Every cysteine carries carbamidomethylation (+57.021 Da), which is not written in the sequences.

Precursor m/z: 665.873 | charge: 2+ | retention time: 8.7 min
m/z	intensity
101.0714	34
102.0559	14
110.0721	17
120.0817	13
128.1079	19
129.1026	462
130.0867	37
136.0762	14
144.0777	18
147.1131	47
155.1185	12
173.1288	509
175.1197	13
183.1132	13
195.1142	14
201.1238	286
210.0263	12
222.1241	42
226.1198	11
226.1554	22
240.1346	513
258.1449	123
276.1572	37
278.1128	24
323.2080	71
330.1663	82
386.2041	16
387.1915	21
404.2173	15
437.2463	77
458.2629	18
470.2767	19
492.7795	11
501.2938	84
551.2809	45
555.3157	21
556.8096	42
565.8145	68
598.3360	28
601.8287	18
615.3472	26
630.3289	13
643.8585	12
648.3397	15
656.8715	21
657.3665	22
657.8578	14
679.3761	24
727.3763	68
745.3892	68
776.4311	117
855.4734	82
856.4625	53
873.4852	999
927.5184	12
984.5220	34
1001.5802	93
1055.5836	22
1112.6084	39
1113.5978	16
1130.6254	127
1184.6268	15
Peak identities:
- 147.1131: y1 +K
- 276.1572: y2 +E
- 404.2173: y3 +Q
- 551.2809: y4 +F
- 679.3761: y5 +K
- 776.4311: y6 +P
- 873.4852: y7 +P
- 437.2463: y7²⁺
- 1001.5802: y8 +K
- 501.2938: y8²⁺
- 1130.6254: y9 +E
- 565.8145: y9²⁺
- 615.3472: y10²⁺ +V
- 201.1238: b2 +TV
- 330.1663: b3 +E
- 458.2629: b4 +K
- 555.3157: b5 +P
- 1055.5836: b9
- 1184.6268: b10 +E
- 129.1026: y1-H2O
- 130.0867: y1-NH3
- 258.1449: y2-H2O
- 386.2041: y3-H2O
- 387.1915: y3-NH3
- 855.4734: y7-H2O
- 856.4625: y7-NH3
- 492.7795: y8-NH3²⁺
- 1112.6084: y9-H2O
- 1113.5978: y9-NH3
- 556.8096: y9-H2O²⁺
- 183.1132: b2-H2O
- 173.1288: a2
- 656.8715: precursor-H2O²⁺
- 657.3665: precursor-NH3²⁺
- 195.1142: internal-PP
- 226.1554: internal-KP
- 323.2080: internal-KPP
- 470.2767: internal-PPKF
- 598.3360: internal-PPKFQ
- 630.3289: internal-PKFQE
- 727.3763: internal-PPKFQE
- 101.0714: imm Q
- 102.0559: imm E
- 120.0817: imm F
Ranking:
- TVEKPPKFQEK [0.99]
Mods: none; Formula: C61H99N15O18; Cleavages seen: 10 of 10; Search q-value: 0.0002; Precursor neutral mass: 1329.731 Da; Order not shown by the fragments: none

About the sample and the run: Digestion: trypsin. Analysis was carried out on Q Exactive Plus.